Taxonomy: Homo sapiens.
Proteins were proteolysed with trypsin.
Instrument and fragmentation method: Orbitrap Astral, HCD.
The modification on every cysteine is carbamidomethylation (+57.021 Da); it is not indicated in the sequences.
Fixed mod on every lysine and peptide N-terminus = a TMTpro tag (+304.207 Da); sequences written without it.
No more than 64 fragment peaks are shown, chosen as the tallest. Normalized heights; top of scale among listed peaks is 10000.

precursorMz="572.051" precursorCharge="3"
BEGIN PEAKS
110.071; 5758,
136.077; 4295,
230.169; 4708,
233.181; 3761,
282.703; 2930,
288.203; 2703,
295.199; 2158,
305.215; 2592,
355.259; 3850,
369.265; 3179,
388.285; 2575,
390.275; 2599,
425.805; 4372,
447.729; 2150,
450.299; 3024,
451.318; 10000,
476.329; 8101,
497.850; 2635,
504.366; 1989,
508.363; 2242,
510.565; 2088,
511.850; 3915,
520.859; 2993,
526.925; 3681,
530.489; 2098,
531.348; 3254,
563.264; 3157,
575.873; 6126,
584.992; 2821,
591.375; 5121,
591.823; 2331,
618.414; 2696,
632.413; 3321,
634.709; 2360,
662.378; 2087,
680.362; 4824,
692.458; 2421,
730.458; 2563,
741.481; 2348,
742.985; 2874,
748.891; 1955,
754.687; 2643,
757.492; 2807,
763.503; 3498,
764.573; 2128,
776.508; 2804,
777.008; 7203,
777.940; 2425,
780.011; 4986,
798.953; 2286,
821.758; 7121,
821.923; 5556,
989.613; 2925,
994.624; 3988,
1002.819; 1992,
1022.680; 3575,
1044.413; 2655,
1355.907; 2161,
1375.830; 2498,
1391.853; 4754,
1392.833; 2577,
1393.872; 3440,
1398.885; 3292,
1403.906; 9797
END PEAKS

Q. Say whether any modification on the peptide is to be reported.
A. None.

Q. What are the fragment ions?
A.
451.32 → y1 +K
282.70 → y2++ +I
692.46 → y3 +Q
763.50 → y4 +A
369.27 → b1++ +K
425.81 → b2++ +I
476.33 → b3++ +T
1022.68 → b4 +A
511.85 → b4++
575.87 → b5++ +Q
632.41 → b6++ +I
305.22 → whole tag

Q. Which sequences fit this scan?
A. KITAQIK 0.85; else KLTAQLK 0.10

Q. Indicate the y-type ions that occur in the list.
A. y1, y2, y3 and y4.

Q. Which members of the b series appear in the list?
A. b1, b2, b3, b4, b5 and b6.

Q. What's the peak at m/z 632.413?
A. m/z 632.413 is b6++: the first 6 residues (KITAQI), charge 2+.

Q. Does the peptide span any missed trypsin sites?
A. Count: 1. Location: after K1.